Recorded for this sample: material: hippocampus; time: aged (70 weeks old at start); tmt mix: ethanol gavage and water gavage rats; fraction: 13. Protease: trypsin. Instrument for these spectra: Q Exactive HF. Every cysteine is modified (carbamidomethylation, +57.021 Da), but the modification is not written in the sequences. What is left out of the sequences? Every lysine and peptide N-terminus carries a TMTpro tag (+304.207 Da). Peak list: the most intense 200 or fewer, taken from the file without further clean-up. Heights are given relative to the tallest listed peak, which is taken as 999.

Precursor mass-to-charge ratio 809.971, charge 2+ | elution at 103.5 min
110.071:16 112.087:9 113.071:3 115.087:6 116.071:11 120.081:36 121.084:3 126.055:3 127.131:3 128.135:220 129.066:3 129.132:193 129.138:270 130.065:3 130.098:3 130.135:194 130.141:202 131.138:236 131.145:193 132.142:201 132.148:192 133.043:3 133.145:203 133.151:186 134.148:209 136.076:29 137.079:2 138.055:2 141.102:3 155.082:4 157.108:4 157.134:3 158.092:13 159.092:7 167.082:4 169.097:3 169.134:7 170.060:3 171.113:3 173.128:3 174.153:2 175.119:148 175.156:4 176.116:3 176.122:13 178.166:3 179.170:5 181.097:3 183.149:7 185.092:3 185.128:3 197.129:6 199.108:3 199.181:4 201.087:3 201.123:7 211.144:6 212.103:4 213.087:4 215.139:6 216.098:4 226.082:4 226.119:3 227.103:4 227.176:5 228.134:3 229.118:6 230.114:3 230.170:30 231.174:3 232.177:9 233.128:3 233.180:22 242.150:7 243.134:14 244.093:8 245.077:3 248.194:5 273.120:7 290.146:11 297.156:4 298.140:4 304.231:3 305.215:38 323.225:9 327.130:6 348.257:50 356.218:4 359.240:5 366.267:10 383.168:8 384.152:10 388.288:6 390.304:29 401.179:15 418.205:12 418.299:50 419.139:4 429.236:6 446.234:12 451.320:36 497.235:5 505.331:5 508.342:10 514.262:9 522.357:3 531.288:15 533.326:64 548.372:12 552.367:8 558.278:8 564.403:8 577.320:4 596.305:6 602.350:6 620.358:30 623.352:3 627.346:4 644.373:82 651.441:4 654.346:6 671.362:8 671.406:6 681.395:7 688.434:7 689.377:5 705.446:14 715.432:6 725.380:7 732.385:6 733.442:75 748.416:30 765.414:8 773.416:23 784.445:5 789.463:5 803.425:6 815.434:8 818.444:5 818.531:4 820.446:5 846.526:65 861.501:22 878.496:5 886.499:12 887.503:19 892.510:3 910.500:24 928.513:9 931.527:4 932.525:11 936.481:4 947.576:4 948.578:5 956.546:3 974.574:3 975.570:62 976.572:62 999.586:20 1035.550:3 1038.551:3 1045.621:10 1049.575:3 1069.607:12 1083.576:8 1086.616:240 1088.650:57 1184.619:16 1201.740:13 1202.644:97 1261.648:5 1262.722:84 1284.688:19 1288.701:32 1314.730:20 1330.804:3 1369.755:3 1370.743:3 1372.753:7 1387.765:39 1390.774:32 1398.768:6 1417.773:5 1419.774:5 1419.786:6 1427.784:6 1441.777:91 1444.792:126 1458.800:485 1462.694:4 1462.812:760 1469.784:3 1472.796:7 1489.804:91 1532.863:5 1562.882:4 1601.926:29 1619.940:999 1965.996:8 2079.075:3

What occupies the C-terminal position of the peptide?
Arginine, written R.

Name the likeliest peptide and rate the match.
IDSLLELLQDR
Estimated confidence: 99%
Runners-up: n/a

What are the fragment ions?
112.087 Imm-R-NH3; 127.131 tag reporter; 128.135 tag reporter; 129.132 tag reporter; 129.138 tag reporter; 130.135 tag reporter; 130.141 tag reporter; 131.138 tag reporter; 131.145 tag reporter; 132.142 tag reporter; 132.148 tag reporter; 133.145 tag reporter; 133.151 tag reporter; 134.148 tag reporter; 157.108 y1-H2O; 158.092 y1-NH3; 175.119 y1; 176.122 y1 13C; 273.120 y2-NH3; 290.146 y2; 305.215 whole tag; 356.218 LLE internal; 390.304 a1; 401.179 y3-NH3; 418.205 y3; 418.299 b1; 429.236 DSLL internal; 505.331 a2; 514.262 y4-NH3; 531.288 y4; 533.326 b2; 602.350 b3-H2O; 620.358 b3; 627.346 y5-NH3; 644.373 y5; 705.446 a4; 715.432 b4-H2O; 733.442 b4; 773.416 y6; 818.531 a5; 846.526 b5; 886.499 y7; 947.576 a6; 948.578 a6 13C; 975.570 b6; 976.572 b6 13C; 999.586 y8; 1086.616 y9; 1088.650 b7; 1184.619 y10-NH3; 1201.740 b8; 1427.784 b10-NH3

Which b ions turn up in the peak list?
b1, b2, b3, b4, b5, b6, b7 and b8.